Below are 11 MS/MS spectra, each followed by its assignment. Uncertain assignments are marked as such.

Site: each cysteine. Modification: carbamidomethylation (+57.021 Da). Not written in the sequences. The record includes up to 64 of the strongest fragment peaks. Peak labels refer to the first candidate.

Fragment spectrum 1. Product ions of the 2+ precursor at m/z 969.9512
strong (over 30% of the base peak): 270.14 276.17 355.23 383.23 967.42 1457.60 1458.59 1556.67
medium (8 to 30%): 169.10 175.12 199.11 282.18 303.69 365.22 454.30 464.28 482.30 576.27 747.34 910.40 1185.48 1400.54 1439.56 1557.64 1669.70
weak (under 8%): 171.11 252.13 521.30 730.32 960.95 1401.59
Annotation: nothing assigned
Possible identities: unidentified

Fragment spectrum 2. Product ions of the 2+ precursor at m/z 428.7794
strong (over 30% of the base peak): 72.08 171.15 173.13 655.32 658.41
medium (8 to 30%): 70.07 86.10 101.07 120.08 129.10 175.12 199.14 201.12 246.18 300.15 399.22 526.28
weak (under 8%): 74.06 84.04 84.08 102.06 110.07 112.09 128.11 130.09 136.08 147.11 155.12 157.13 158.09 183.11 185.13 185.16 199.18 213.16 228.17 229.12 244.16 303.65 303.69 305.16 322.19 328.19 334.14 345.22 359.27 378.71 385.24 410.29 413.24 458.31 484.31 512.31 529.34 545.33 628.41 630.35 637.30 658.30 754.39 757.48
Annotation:
147.11 y(1) +K
246.18 y(2) +V
359.27 y(3) +L
545.33 y(5) +DA
658.41 y(6) +L
757.48 y(7) +V
199.14 b(2) +VV
129.10 y(1)-18
130.09 y(1)-17
228.17 y(2)-18
171.15 a(2)
157.13 internal-AL-28
185.13 internal-AL
185.16 internal-VL-28
201.12 internal-LD-28
213.16 internal-VL
229.12 internal-LD
300.15 internal-LDA
328.19 internal-VLD
399.22 internal-VLDA
413.24 internal-LDAL
72.08 imm. V
84.08 imm. K-17
86.10 imm. L/I
Possible identities:
- VVLDALVK (prob. 90%)
Formula: C40H73N9O11
Backbone bonds with an ion: 6 of 7
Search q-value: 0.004
Residues the ladder does not order: D4-A5

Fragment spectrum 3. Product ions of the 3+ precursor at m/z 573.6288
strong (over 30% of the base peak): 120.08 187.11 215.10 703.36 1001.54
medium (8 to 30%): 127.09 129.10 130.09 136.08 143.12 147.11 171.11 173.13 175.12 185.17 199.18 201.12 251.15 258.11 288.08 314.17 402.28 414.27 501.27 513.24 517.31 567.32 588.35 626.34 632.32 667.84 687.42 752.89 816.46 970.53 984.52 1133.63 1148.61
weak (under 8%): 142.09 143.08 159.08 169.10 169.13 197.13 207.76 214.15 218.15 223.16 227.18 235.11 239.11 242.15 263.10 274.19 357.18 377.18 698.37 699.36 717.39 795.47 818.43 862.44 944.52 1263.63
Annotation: nothing assigned
Possible identities: unassigned

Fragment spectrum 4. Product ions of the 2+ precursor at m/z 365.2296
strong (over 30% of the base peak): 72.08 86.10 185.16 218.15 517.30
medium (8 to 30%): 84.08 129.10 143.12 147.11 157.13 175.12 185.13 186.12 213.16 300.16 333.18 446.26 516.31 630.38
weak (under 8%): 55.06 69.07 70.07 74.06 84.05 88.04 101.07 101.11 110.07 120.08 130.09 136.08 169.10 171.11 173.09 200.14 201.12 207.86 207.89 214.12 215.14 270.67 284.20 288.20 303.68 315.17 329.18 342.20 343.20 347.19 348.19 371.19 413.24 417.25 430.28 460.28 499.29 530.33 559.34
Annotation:
147.11 y(1) +K
218.15 y(2) +A
333.18 y(3) +D
446.26 y(4) +L
517.30 y(5) +A
630.38 y(6) +I
213.16 b(2) +VI
284.20 b(3) +A
129.10 y(1)-18
130.09 y(1)-17
200.14 y(2)-18
201.12 y(2)-17
315.17 y(3)-18
499.29 y(5)-18
185.16 a(2)
157.13 internal-IA-28
185.13 internal-IA
300.16 internal-ALD
371.19 internal-ALDA
413.24 internal-IALD
72.08 imm. V
84.08 imm. K-17
86.10 imm. L/I
88.04 imm. D
101.11 imm. K
Possible identities:
- VIALDAK (prob. 90%)
Formula: C33H60N8O10
Backbone bonds with an ion: 6 of 6
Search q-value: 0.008
Residues the ladder does not order: none

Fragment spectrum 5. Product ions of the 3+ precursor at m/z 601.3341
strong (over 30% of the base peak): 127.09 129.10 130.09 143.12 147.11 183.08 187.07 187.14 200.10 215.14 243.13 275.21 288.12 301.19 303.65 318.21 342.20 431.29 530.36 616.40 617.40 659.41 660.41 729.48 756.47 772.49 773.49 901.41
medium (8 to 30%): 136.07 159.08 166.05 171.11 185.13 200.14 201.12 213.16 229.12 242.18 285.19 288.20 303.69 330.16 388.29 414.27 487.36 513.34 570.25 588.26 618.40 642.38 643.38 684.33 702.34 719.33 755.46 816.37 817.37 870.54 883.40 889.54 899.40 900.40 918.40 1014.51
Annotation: nothing assigned
Possible identities: no reliable match

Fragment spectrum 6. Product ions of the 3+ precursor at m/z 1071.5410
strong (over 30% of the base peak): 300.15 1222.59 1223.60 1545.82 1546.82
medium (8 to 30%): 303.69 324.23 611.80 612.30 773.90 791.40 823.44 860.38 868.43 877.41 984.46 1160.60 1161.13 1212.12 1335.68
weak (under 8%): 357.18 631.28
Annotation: nothing assigned
Possible identities: no reliable match

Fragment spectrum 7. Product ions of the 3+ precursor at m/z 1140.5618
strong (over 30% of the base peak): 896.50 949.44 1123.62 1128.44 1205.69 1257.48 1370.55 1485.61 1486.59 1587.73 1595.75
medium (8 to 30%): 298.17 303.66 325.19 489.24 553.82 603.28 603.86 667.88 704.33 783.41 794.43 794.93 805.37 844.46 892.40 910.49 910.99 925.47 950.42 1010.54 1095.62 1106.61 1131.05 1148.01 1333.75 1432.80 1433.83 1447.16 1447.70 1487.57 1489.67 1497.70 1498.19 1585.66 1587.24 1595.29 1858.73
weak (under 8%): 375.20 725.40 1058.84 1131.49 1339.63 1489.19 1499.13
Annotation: nothing assigned
Possible identities: none found

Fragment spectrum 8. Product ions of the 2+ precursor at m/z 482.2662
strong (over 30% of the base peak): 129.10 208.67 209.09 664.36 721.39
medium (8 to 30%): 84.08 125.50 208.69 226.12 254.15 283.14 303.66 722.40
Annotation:
664.36 y(5)
721.39 y(6) +G
226.12 b(2)-17
283.14 b(3)-17
84.08 imm. K-17
Possible identities:
- KNGRDFAR (prob. 45%)

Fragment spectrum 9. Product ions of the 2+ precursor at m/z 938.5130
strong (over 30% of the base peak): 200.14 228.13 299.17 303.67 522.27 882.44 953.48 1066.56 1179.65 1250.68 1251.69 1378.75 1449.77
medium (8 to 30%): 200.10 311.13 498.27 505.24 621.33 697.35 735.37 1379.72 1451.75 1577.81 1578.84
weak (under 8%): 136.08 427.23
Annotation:
953.48 y(8)
1066.56 y(9) +L
1378.75 y(13)
498.27 b(4)
299.17 internal-QAV
427.23 internal-QQAV
Possible identities:
- QLQQAVAALERLHGEGR (prob. 55%)

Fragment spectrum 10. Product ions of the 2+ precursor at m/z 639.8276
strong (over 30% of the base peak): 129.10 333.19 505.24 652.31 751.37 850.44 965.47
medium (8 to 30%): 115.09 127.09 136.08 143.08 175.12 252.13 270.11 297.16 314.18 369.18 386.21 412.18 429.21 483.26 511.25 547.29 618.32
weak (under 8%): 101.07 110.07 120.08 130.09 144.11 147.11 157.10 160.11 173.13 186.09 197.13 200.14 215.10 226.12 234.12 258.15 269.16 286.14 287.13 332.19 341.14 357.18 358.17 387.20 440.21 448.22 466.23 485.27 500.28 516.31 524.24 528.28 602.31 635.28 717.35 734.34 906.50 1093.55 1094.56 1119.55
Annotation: nothing assigned
Possible identities: unknown

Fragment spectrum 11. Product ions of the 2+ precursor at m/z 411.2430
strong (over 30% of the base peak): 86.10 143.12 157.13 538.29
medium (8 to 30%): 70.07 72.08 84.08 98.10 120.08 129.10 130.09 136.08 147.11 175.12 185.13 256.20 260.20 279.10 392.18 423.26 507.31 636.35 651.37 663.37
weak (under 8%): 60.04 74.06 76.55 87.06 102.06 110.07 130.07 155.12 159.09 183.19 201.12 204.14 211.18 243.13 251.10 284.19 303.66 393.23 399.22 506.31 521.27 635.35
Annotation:
147.11 y(1) +K
260.20 y(2) +L
423.26 y(3) +Y
538.29 y(4) +D
651.37 y(5) +I
284.19 b(3) +LGI
399.22 b(4) +D
129.10 y(1)-18
130.09 y(1)-17
521.27 y(4)-17
143.12 a(2)
256.20 a(3)
251.10 internal-DY-28
279.10 internal-DY
392.18 internal-IDY
84.08 imm. K-17
86.10 imm. L/I
136.08 imm. Y
Possible identities:
- LGIDYLK (prob. 80%)

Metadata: The material is from Burkholderia sp. H5.7(2011). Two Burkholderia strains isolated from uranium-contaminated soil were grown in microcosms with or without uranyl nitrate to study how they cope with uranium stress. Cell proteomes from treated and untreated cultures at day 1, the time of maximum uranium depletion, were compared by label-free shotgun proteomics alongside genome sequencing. The sample: strain: SRS-46; genome: SAMN08567954; material: cells; treatment: uranyl nitrate; dose: 1000 µM uranium; time: 1 day; medium: 4 M medium with 0.04% yeast extract. The peptides come from proteins digested with trypsin. Measured on Q Exactive.